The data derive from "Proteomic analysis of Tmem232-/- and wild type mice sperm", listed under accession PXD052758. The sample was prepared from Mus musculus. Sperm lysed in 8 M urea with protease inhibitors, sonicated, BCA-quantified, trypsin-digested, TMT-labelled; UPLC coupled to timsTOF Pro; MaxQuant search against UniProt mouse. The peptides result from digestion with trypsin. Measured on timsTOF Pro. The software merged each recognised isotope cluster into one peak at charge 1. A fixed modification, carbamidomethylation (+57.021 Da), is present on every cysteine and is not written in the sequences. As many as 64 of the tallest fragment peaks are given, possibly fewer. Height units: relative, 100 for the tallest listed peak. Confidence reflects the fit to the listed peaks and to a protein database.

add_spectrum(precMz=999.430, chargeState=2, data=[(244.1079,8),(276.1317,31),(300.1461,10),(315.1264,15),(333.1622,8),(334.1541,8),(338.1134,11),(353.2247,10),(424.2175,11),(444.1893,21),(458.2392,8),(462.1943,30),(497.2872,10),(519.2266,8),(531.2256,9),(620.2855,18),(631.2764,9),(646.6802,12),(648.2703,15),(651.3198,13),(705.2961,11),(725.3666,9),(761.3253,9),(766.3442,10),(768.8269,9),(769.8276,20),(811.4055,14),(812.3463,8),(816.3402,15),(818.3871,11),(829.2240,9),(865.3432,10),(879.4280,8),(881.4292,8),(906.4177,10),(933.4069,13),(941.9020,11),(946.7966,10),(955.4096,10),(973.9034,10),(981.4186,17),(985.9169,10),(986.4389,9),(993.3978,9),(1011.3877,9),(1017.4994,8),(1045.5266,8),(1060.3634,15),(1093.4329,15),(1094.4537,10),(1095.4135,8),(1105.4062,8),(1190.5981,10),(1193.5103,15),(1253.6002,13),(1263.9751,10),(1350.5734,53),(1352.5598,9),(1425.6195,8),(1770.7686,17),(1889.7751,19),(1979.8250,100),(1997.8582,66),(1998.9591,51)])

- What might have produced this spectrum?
  FQGEWGTVCDDNWDLR (very strong)

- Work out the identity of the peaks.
  b2 276.1317
QGE internal 315.1264
b3 333.1622
b4-H2O 444.1893
b4 462.1943
b5 648.2703
b6 705.2961
y12 2+ 768.8269
y6 818.3871
y7 933.4069
y8 1093.4329
y11 1350.5734

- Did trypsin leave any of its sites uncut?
  No missed cleavages.

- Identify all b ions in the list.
  b2, b3, b4, b5 and b6.